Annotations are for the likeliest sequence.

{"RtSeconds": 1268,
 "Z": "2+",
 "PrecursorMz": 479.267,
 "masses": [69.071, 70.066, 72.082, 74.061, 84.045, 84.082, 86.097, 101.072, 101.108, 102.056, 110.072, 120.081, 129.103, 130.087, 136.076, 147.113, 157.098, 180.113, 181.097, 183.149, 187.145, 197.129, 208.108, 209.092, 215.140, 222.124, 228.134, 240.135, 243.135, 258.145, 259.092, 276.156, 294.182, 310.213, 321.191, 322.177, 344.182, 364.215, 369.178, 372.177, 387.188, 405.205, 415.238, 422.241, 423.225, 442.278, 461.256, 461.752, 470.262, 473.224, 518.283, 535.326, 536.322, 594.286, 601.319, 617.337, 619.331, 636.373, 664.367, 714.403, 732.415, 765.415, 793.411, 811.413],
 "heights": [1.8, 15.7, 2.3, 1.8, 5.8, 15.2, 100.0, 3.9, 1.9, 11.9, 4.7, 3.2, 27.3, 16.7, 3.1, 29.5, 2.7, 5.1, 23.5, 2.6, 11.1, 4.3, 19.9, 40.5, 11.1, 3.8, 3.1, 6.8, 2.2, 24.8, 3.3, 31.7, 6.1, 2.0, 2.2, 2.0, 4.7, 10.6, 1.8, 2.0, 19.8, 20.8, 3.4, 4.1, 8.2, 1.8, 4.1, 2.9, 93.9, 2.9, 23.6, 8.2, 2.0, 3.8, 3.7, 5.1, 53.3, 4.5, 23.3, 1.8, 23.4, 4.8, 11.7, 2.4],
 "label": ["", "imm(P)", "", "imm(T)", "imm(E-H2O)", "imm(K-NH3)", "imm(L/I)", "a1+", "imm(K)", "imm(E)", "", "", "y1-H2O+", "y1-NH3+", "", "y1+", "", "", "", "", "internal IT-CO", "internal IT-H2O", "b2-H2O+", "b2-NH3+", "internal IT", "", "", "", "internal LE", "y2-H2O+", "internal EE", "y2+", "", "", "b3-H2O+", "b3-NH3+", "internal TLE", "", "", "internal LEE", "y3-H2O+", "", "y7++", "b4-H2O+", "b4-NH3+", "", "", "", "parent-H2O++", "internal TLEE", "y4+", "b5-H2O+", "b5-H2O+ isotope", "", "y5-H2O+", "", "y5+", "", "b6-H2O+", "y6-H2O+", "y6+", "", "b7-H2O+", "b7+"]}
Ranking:
  QPITLEEK	0.99
Mods: none
Matched intensity: 84%
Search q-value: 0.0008
From protein: Phospholipid-binding protein MlaC (mlaC, A0A6L9JIJ1)
Protein positions: 201-208
Protein's organism: Photorhabdus laumondii
Measured neutral mass: 956.519 Da
Residues the ladder does not order: L5-E6

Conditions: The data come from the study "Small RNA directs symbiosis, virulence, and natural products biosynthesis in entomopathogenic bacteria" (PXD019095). Origin (species): Photorhabdus laumondii. Peptides were produced with trypsin as the protease. Recorded on Q Exactive.